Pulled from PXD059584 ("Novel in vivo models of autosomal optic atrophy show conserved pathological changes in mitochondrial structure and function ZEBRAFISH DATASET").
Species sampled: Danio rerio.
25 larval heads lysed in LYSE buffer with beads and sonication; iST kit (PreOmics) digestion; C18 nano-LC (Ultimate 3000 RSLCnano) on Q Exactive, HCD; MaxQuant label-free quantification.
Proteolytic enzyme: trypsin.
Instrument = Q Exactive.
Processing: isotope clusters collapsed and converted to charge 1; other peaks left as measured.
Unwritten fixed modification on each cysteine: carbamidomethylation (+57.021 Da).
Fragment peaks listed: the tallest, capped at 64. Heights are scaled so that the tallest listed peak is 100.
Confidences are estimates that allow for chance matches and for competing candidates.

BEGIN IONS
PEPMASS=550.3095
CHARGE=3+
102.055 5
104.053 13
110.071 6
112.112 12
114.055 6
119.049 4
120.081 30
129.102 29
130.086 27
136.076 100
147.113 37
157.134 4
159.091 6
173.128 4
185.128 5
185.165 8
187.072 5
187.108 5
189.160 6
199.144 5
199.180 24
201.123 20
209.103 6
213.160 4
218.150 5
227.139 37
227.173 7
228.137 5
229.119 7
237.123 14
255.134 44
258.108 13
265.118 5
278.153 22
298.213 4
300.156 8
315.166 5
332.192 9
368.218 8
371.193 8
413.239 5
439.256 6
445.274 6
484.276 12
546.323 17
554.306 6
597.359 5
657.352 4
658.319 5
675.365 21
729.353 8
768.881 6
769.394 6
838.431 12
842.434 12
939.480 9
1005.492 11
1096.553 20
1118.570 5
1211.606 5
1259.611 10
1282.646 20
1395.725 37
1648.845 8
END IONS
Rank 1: LLADALLTYETLNAK
Reliability: 0.99
Mods: none | Formula: C75H125N17O24 | Monoisotopic mass: 1647.9083 Da | Explained intensity: 47% | Bond coverage: 13 of 14 | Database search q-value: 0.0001 | Protein's organism: Danio rerio | Observed mass: 1647.907 Da | Residues whose order the peaks leave open: none
Fragment ions: [(102.055, "Imm-E"), (129.102, "y1-H2O"), (130.086, "y1-NH3"), (136.076, "Imm-Y"), (147.113, "y1"), (199.180, "a2"), (201.123, "y2-NH3"), (218.150, "y2"), (227.173, "b2"), (258.108, "internal-ADA"), (298.213, "b3"), (300.156, "internal-LAD"), (315.166, "y3-NH3"), (332.192, "y3"), (371.193, "internal-LADA"), (413.239, "b4"), (445.274, "y4"), (484.276, "b5"), (546.323, "y5"), (597.359, "b6"), (657.352, "y6-H2O"), (675.365, "y6"), (838.431, "y7"), (939.480, "y8")]